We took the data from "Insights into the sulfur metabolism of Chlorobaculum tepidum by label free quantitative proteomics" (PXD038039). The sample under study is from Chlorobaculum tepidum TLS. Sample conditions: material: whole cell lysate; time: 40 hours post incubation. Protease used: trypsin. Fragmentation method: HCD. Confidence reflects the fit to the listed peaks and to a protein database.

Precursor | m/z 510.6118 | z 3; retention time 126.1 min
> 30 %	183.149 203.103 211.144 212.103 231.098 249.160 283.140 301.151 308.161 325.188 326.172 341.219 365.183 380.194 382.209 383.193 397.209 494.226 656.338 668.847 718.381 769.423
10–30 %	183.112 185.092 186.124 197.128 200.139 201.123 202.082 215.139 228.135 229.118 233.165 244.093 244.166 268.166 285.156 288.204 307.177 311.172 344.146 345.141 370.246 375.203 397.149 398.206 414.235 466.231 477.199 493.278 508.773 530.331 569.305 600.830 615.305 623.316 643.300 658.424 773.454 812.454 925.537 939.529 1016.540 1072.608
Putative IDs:
1) TENLFLDDLKPPK (99%)
Modified residues: none; Elemental formula: C70H112N16O22; Precursor error: -0.1 ppm; Explained intensity: 17%
Annotated peaks: a2 (203.10), b2 (231.10), y2 (244.17), y3 (341.22), b3 (345.14), b6 (718.38), y7 (812.45), y8 (925.54), y9 (1072.61)
Probable second peptide in the scan: LYSGGLGILSGDHIK (3+), giving y5 (569.31), y6 (656.34), y7 (769.42), y9 (939.53)